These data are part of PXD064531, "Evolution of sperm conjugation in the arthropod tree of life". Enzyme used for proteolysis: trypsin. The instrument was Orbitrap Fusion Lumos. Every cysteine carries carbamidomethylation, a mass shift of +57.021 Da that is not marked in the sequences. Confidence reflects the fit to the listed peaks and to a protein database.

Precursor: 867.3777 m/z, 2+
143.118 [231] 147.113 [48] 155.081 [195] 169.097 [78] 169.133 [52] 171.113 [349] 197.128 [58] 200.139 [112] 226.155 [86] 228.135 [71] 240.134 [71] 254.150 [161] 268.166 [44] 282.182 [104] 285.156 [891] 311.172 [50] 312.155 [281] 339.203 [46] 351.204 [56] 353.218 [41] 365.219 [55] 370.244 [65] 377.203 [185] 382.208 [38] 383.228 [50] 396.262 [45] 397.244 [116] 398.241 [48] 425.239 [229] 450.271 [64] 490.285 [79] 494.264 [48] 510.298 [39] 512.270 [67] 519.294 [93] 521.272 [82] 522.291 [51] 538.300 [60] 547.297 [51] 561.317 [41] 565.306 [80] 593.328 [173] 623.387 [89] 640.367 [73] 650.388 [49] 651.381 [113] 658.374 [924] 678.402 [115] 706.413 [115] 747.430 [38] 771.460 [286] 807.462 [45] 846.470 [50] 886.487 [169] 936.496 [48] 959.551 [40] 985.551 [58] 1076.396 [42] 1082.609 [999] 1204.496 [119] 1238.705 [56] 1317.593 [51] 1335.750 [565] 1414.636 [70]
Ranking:
  GDFPISMEFSSFGYK and a sodium ion in place of a proton (+21.982 Da), position not fixed by the fragments	40%
  another sequence or form	60%
Measured neutral mass: 1732.741 Da
Annotation: 1204.50 -> y10+; 1414.64 -> y12+; 1317.59 -> y11+; 147.11 -> y1+